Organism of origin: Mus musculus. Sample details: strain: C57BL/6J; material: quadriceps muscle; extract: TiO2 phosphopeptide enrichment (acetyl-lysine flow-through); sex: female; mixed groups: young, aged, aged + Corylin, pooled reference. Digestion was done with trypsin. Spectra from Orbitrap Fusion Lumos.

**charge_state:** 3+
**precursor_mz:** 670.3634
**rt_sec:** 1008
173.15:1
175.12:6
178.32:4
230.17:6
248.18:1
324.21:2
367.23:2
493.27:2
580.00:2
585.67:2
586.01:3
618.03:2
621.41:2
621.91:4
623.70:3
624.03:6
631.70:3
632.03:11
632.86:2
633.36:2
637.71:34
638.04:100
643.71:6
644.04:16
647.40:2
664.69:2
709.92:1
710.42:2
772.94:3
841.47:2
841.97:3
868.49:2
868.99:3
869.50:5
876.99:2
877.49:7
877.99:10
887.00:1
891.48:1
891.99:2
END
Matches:
* [+229.1629]-HGS[+79.9663]VK[+229.1629]AEDK[+229.1629]DR (near certain)
Modifications: a TMT 6/10/11-plex tag on the N-terminus, phosphorylation on S3, a TMT 6/10/11-plex tag on K5 and a TMT 6/10/11-plex tag on K9
Molecular formula: C74[13C]12H145N21[15N]3O28P
Cleavages seen: 4 of 10
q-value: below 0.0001
Organism: Mus musculus
Precursor neutral mass: 2008.068 Da
Fragment matches: 175.12 y1, 647.40 y3, 324.21 y3^2+, 709.92 y8^2+, 367.23 b1, 772.94 y10-H3PO4^2+, 493.27 b3-H3PO4, 632.86 b8-H3PO4^2+, 637.71 precursor-H3PO4^3+, 664.69 precursor-NH3^3+, 230.17 whole tag, 633.36 b8-H3PO4^2+ iso1, 710.42 y8^2+ iso1